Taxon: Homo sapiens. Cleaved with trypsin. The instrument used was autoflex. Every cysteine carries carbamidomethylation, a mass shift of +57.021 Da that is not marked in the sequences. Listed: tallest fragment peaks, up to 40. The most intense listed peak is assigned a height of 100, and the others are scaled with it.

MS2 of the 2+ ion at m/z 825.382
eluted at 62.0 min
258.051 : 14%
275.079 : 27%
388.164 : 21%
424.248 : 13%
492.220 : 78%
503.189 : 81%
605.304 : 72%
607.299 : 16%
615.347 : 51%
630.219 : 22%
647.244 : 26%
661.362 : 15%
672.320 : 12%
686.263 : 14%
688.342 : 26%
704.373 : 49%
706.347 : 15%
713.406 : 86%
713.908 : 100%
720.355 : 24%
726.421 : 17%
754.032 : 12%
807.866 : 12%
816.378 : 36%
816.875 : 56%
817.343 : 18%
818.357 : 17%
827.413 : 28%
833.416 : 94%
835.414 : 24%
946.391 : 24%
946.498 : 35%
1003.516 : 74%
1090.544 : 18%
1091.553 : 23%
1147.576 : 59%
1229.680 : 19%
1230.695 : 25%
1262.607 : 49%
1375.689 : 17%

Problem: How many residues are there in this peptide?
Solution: Its length is 15 residues.

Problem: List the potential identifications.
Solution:
* CNLDGSGLEVIDAMR, high

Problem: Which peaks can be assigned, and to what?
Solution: 258.051 = b2-NH3; 275.079 = b2; 388.164 = b3; 492.220 = y4; 503.189 = b4; 605.304 = y5; 630.219 = b6-NH3; 647.244 = b6; 686.263 = b7-H2O; 688.342 = y13++; 704.373 = y6; 816.378 = parent-H2O++; 816.875 = parent-NH3++; 817.343 = b8; 833.416 = y7; 946.391 = b9; 946.498 = y8; 1003.516 = y9; 1090.544 = y10; 1091.553 = y10 isotope; 1147.576 = y11; 1262.607 = y12; 1375.689 = y13

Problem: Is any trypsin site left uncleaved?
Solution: There are none.